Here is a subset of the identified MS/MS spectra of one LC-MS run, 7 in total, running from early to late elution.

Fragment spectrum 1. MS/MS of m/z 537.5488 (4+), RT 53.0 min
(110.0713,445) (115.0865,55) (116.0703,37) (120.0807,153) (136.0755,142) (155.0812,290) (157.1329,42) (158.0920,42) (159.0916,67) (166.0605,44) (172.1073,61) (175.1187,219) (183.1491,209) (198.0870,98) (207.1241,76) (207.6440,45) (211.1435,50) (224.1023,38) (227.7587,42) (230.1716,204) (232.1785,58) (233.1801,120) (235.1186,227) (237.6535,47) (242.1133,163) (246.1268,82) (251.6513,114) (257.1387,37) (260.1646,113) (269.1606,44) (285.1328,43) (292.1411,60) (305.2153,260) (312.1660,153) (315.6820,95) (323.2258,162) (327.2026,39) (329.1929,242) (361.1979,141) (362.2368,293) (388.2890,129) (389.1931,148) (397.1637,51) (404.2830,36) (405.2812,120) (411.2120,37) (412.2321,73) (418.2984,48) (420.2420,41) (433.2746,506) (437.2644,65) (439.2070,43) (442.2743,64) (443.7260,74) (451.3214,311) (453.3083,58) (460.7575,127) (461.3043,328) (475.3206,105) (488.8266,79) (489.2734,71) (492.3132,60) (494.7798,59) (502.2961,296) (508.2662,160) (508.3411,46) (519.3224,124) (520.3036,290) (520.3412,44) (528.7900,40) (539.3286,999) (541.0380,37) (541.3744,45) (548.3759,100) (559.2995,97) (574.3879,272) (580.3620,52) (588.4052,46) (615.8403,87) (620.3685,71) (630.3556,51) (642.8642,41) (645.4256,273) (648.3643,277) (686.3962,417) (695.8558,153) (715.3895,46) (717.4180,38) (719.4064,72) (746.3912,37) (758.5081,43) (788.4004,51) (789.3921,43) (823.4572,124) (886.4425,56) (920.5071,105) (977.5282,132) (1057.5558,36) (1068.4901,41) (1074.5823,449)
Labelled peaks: 175.1187 = y1; 329.1929 = y3; 442.2743 = y4; 539.3286 = y5; 686.3962 = y6; 823.4572 = y7; 412.2321 = y7^2; 920.5071 = y8; 460.7575 = y8^2; 977.5282 = y9; 489.2734 = y9^2; 1074.5823 = y10; 642.8642 = y12^2; 362.2368 = b1; 433.2746 = b2; 520.3036 = b3; 648.3643 = b4; 719.4064 = b5; 158.0920 = y1-NH3; 312.1660 = y3-NH3; 1057.5558 = y10-NH3; 502.2961 = b3-H2O; 630.3556 = b4-H2O; 405.2812 = a2; 492.3132 = a3; 620.3685 = a4; 155.0812 = internal GP; 183.1491 = internal PL-CO; 207.1241 = internal PH-CO; 211.1435 = internal PL; 224.1023 = internal SGP-H2O; 235.1186 = internal PH; 242.1133 = internal SGP; 257.1387 = internal HF-CO; 285.1328 = internal HF; 292.1411 = internal GPH; 389.1931 = internal PGPH; 439.2070 = internal GPHF; 110.0713 = imm. H; 120.0807 = imm. F; 305.2153 = tag ion
Putative IDs:
#1 [TMTpro]-GASQASGPLPGPHFPLPGR [firm]
Source protein: Thyroid receptor-interacting protein 6 (TRIP6, Q15654) | Measured neutral mass: 2146.166 Da

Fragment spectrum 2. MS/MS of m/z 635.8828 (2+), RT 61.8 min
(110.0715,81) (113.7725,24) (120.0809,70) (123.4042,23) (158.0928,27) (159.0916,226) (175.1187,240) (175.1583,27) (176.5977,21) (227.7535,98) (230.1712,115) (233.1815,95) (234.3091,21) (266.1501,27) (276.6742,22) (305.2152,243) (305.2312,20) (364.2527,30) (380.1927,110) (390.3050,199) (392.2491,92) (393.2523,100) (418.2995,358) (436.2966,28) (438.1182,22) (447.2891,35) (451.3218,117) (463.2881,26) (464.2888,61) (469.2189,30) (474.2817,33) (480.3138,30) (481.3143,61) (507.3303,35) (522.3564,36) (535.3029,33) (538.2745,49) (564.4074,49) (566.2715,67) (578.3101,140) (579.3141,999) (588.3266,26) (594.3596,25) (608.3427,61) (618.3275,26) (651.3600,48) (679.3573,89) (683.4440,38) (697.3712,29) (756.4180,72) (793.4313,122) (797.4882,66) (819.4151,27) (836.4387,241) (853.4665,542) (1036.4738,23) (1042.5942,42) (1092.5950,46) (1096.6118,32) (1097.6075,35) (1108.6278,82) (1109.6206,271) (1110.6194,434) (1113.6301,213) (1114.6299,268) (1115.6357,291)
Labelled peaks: 175.1187 = y1; 474.2817 = y3; 588.3266 = y4; 756.4180 = y6; 853.4665 = y7; 418.2995 = b1; 683.4440 = b4; 797.4882 = b5; 158.0928 = y1-NH3; 836.4387 = y7-NH3; 390.3050 = a1; 266.1501 = internal PPA; 380.1927 = internal PPAN; 469.2189 = internal PANW; 566.2715 = internal PPANW; 679.3573 = internal PPANWL; 159.0916 = imm. W; 305.2152 = tag ion
Putative IDs:
#1 [TMTpro]-LPPANWLR [good]
Source protein: Erythroid differentiation-related factor 1 (EDRF1, Q3B7T1) | Measured neutral mass: 1269.751 Da

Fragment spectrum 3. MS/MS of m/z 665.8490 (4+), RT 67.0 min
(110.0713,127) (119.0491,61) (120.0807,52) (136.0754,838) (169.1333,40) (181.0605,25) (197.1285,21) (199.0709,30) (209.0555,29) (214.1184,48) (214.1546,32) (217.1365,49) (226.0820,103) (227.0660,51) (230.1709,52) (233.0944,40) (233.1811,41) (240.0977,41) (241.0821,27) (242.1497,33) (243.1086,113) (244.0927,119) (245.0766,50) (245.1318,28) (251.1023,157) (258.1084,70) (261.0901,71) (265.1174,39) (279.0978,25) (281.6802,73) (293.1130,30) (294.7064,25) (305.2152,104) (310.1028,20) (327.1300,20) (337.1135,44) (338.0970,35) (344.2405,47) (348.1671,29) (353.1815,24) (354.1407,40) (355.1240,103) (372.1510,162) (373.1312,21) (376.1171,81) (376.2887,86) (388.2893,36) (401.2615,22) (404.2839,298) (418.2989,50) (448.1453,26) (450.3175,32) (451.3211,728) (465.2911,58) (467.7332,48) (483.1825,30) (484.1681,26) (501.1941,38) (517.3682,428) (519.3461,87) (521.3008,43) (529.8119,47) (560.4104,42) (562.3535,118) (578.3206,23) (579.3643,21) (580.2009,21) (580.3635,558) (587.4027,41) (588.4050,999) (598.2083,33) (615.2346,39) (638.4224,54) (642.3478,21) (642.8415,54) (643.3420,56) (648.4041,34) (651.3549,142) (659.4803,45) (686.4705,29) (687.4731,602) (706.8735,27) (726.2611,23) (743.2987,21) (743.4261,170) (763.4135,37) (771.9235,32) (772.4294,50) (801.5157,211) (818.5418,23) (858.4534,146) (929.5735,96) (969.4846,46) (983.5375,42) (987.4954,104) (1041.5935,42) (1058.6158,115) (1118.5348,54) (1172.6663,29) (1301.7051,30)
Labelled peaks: 451.3211 = y1; 580.3635 = y2; 743.4261 = y3; 858.4534 = y4; 987.4954 = y5; 1118.5348 = y6; 404.2839 = b1; 517.3682 = b2; 588.4050 = b3; 687.4731 = b4; 801.5157 = b5; 929.5735 = b6; 1058.6158 = b7; 1172.6663 = b8; 1301.7051 = b9; 562.3535 = y2-H2O; 281.6802 = y2-H2O^2; 969.4846 = y5-H2O; 1041.5935 = b7-NH3; 376.2887 = a1; 560.4104 = a3; 659.4803 = a4; 214.1184 = internal VN; 214.1546 = internal QL-CO; 217.1365 = internal LM-CO; 226.0820 = internal EN-H2O; 227.0660 = internal ED-H2O; 233.0944 = internal ME-CO; 240.0977 = internal QE-H2O; 242.1497 = internal QL; 243.1086 = internal NQ; 244.0927 = internal EN; 245.0766 = internal ED; 245.1318 = internal LM; 251.1023 = internal DY-CO; 258.1084 = internal QE; 261.0901 = internal ME; 265.1174 = internal YE-CO; 279.0978 = internal DY; 293.1130 = internal YE; 354.1407 = internal NQE-H2O; 372.1510 = internal NQE; 376.1171 = internal MED; 501.1941 = internal QENE; 136.0754 = imm. Y; 305.2152 = tag ion
Putative IDs:
#1 [TMTpro]-VLAVNQENEQLMEDYEK[TMTpro] [firm]
Source protein: Alpha-actinin-1 (ACTN1, P12814) | Measured neutral mass: 2659.367 Da

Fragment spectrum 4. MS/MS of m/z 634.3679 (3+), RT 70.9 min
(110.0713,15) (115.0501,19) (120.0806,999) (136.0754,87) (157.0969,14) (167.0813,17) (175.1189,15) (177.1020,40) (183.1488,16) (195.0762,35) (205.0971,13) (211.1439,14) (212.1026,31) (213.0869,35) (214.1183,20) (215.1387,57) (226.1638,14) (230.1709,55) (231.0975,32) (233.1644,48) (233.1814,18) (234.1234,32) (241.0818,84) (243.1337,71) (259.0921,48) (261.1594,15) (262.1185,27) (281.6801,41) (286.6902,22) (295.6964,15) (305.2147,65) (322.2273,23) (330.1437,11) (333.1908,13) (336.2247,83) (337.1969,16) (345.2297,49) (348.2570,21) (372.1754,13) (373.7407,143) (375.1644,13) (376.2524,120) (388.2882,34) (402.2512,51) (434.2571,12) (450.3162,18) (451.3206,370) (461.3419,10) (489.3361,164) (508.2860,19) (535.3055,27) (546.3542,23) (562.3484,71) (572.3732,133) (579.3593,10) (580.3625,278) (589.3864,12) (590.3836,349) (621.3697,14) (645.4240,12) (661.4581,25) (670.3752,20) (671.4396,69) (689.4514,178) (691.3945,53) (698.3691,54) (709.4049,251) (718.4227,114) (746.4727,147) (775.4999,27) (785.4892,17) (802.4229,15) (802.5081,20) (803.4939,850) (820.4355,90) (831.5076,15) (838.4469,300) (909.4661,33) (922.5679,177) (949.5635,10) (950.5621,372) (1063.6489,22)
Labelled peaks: 451.3206 = y1; 226.1638 = y1^2; 580.3625 = y2; 709.4049 = y3; 838.4469 = y4; 376.2524 = b1; 489.3361 = b2; 590.3836 = b3; 689.4514 = b4; 746.4727 = b5; 803.4939 = b6; 950.5621 = b7; 1063.6489 = b8; 562.3484 = y2-H2O; 281.6801 = y2-H2O^2; 691.3945 = y3-H2O; 820.4355 = y4-H2O; 698.3691 = y10-NH3^2; 572.3732 = b3-H2O; 671.4396 = b4-H2O; 785.4892 = b6-H2O; 348.2570 = a1; 461.3419 = a2; 661.4581 = a4; 775.4999 = a6; 922.5679 = a7; 115.0501 = internal GG; 157.0969 = internal VG; 177.1020 = internal GF-CO; 205.0971 = internal GF; 214.1183 = internal VGG; 215.1387 = internal LT; 231.0975 = internal EE-CO; 233.1644 = internal FI-CO; 241.0818 = internal EE-H2O; 243.1337 = internal IE; 259.0921 = internal EE; 261.1594 = internal FI; 262.1185 = internal GGF; 372.1754 = internal IEE; 120.0806 = imm. F; 305.2147 = tag ion
Putative IDs:
#1 [TMTpro]-ALTVGGFIEEEK[TMTpro] [firm]
Source protein: RNA-binding protein 27 (RBM27, Q9P2N5) | Measured neutral mass: 1900.082 Da

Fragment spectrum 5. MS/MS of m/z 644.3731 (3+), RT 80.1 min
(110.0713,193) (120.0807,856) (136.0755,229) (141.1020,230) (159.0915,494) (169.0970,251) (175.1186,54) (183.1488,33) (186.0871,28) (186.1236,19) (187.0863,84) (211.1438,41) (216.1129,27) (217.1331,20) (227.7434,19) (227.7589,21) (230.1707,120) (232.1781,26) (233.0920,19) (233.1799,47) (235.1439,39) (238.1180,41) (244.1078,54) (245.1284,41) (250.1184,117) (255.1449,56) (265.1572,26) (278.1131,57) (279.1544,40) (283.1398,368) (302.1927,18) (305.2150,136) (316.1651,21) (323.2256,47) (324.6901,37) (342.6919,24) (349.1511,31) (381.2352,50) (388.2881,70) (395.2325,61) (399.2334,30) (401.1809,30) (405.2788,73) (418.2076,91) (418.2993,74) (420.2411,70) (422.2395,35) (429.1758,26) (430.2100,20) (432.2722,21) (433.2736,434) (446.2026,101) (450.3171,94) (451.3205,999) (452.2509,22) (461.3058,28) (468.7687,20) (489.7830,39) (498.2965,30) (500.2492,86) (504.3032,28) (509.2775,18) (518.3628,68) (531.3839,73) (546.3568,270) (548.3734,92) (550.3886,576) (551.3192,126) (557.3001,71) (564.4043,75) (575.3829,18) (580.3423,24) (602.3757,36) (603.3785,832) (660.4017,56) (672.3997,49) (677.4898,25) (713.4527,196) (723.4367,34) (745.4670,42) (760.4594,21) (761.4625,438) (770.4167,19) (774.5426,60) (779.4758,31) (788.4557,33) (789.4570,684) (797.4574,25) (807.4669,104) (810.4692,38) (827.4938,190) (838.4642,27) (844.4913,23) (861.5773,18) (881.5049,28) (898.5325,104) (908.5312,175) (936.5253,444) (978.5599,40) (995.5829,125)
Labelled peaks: 451.3205 = y1; 550.3886 = y2; 713.4527 = y3; 827.4938 = y4; 898.5325 = y5; 995.5829 = y6; 498.2965 = y6^2; 433.2736 = b1; 546.3568 = b2; 603.3785 = b3; 789.4570 = b4; 936.5253 = b5; 810.4692 = y4-NH3; 881.5049 = y5-NH3; 978.5599 = y6-NH3; 489.7830 = y6-NH3^2; 405.2788 = a1; 518.3628 = a2; 575.3829 = a3; 761.4625 = a4; 908.5312 = a5; 141.1020 = internal PA-CO; 169.0970 = internal PA; 186.0871 = internal AN; 216.1129 = internal GW-CO; 217.1331 = internal FP-CO; 244.1078 = internal GW; 245.1284 = internal FP; 250.1184 = internal NY-CO; 278.1131 = internal NY; 283.1398 = internal PAN; 316.1651 = internal FPA; 349.1511 = internal ANY; 430.2100 = internal FPAN; 446.2026 = internal PANY; 120.0807 = imm. F; 136.0755 = imm. Y; 159.0915 = imm. W; 305.2150 = tag ion
Putative IDs:
#1 [TMTpro]-QIGWFPANYVK[TMTpro] [firm]
Source protein: Intersectin-1 (ITSN1, Q15811) | Measured neutral mass: 1930.097 Da

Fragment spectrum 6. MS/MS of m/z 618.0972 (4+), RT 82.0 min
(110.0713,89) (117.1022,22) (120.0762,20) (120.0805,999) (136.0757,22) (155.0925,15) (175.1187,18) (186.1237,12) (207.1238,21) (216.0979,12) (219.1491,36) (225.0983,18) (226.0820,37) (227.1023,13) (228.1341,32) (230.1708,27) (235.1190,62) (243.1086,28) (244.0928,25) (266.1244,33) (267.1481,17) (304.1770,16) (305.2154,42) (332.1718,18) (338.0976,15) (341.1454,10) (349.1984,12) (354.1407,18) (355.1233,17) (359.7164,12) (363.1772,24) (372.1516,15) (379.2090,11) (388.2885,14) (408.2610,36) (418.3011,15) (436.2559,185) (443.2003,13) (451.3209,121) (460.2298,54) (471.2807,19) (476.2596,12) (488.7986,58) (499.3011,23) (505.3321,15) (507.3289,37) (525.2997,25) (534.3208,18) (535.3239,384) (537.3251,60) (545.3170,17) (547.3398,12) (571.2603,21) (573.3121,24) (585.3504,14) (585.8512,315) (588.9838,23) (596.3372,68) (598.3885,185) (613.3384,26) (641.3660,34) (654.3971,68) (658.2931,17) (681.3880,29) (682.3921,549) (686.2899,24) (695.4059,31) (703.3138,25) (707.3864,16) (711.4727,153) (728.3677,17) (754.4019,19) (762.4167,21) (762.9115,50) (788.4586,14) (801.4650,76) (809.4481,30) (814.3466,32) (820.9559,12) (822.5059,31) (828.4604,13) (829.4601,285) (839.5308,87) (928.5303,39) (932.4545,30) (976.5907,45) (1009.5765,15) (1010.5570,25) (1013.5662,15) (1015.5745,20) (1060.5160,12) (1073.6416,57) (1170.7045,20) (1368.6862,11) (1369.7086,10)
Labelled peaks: 451.3209 = y1; 598.3885 = y2; 711.4727 = y3; 839.5308 = y4; 976.5907 = y5; 488.7986 = y5^2; 1073.6416 = y6; 537.3251 = y6^2; 1170.7045 = y7; 585.8512 = y7^2; 820.9559 = y11^2; 436.2559 = b1; 535.3239 = b2; 682.3921 = b3; 829.4601 = b4; 928.5303 = b5; 822.5059 = y4-NH3; 641.3660 = y8-H2O^2; 762.4167 = y10-H2O^2; 762.9115 = y10-NH3^2; 408.2610 = a1; 507.3289 = a2; 654.3971 = a3; 801.4650 = a4; 207.1238 = internal PH-CO; 216.0979 = internal NE-CO; 226.0820 = internal NE-H2O; 227.1023 = internal EP; 228.1341 = internal VQ; 235.1190 = internal PH; 243.1086 = internal QN; 244.0928 = internal NE; 266.1244 = internal HQ; 332.1718 = internal PPH; 341.1454 = internal NEP; 354.1407 = internal QNE-H2O; 363.1772 = internal PHQ; 372.1516 = internal QNE; 379.2090 = internal HQI; 460.2298 = internal PPHQ; 476.2596 = internal PHQI; 573.3121 = internal PPHQI; 110.0713 = imm. H; 120.0805 = imm. F; 305.2154 = tag ion
Putative IDs:
#1 [TMTpro]-MVFFVQNEPPHQIFK[TMTpro] [firm]
Source protein: Dyslexia-associated protein KIAA0319-like protein (KIAA0319L, Q8IZA0) | Measured neutral mass: 2468.360 Da

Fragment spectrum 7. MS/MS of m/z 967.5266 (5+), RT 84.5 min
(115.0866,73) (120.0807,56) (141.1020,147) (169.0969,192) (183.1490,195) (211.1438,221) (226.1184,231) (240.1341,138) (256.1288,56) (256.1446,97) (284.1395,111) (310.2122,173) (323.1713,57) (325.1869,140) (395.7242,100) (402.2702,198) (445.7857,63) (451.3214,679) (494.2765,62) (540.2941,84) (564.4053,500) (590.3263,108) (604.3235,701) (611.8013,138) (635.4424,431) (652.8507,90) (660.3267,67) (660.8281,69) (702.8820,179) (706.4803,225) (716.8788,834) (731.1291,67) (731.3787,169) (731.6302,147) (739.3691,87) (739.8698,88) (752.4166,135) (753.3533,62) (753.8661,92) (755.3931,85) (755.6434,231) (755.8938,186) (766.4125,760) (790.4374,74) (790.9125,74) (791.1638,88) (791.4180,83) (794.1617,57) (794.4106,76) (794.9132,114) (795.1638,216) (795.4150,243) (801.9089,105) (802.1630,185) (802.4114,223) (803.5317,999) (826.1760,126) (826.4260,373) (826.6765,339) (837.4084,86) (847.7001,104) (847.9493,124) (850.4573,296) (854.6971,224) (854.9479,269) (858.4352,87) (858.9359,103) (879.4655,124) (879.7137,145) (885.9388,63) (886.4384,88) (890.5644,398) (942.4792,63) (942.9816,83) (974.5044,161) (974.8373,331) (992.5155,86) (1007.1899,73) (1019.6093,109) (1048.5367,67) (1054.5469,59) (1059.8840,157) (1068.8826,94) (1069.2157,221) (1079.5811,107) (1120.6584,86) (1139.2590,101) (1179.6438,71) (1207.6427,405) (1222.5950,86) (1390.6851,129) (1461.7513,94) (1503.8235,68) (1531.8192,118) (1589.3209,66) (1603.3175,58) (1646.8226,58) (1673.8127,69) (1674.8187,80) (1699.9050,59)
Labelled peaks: 451.3214 = y1; 564.4053 = y2; 635.4424 = y3; 706.4803 = y4; 803.5317 = y5; 402.2702 = y5^2; 890.5644 = y6; 445.7857 = y6^2; 1019.6093 = y7; 1120.6584 = y8; 790.4374 = b4; 395.7242 = b4^2; 1079.5811 = b7; 540.2941 = b7^2; 1207.6427 = b8; 604.3235 = b8^2; 652.8507 = b9^2; 716.8788 = b10^2; 1531.8192 = b11; 766.4125 = b11^2; 1699.9050 = b13; 850.4573 = b13^2; 974.5044 = b24^3; 1068.8826 = b26^3; 1179.6438 = a8; 1503.8235 = a11; 141.1020 = internal PA-CO; 169.0969 = internal PA; 183.1490 = internal PI-CO; 211.1438 = internal PI; 226.1184 = internal QP; 240.1341 = internal PAA; 256.1288 = internal SPA; 256.1446 = internal PW-CO; 284.1395 = internal PW; 310.2122 = internal PIV; 323.1713 = internal PPQ; 325.1869 = internal PQV; 494.2765 = internal PWPI; 590.3263 = internal PQVPAP; 120.0807 = imm. F; 974.8373 = b24^3 M+1; 1069.2157 = b26^3 M+1
Putative IDs:
#1 [TMTpro]-VRDDAAFQPQVPAPPQPRPPGHEEPWPIVLSTESPAALK[TMTpro] [good]
Source protein: Rho guanine nucleotide exchange factor 16 (ARHGEF16, Q5VV41) | Measured neutral mass: 4832.597 Da

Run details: The biological material was derived from Homo sapiens. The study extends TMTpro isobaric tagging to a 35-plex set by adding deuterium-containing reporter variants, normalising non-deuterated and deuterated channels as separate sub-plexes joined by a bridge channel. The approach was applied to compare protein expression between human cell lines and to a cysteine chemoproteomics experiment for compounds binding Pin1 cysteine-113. Recorded for this sample: material: cells. The peptides result from digestion with trypsin. Ions fragmented via HCD.